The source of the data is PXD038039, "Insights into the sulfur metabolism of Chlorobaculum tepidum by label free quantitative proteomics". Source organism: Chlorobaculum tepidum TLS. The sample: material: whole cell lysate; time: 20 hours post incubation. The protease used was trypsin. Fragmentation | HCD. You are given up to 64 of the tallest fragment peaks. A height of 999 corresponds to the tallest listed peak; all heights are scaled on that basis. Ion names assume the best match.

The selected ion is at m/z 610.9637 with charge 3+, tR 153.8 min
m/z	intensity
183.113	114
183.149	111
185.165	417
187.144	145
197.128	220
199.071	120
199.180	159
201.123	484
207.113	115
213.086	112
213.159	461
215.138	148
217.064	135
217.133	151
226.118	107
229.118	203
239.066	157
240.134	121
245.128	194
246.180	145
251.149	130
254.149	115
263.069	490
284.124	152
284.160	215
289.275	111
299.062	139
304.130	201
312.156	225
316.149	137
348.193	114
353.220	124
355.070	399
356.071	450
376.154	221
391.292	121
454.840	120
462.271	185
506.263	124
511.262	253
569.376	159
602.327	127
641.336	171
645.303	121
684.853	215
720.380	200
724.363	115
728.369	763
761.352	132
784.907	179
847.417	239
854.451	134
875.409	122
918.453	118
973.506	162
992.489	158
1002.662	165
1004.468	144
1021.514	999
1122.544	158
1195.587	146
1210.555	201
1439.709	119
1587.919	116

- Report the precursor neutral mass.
  Result 1829.869 Da; calc: (m/z − 1.00728) × 3.

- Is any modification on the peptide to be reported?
  Yes, as follows: oxidation on M1.

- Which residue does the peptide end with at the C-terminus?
  K, lysine.

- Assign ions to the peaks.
    246.180 y2 +VK
  506.263 y4 +EM
  1021.514 y8
  511.262 y8^2
  641.336 y10^2 +FL
  684.853 y11^2 +S
  728.369 y12^2 +S
  784.907 y13^2 +L
  263.069 b2 +M(+15.99)D
  376.154 b3 +L
  199.071 b2-CH4SO
  312.156 b3-CH4SO
  316.149 internal-DLS
  348.193 internal-SFL
  645.303 internal-PFRDE

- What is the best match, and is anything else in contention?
  M(+15.99)DLSSFLPFRDEMVK
ID confidence: 99%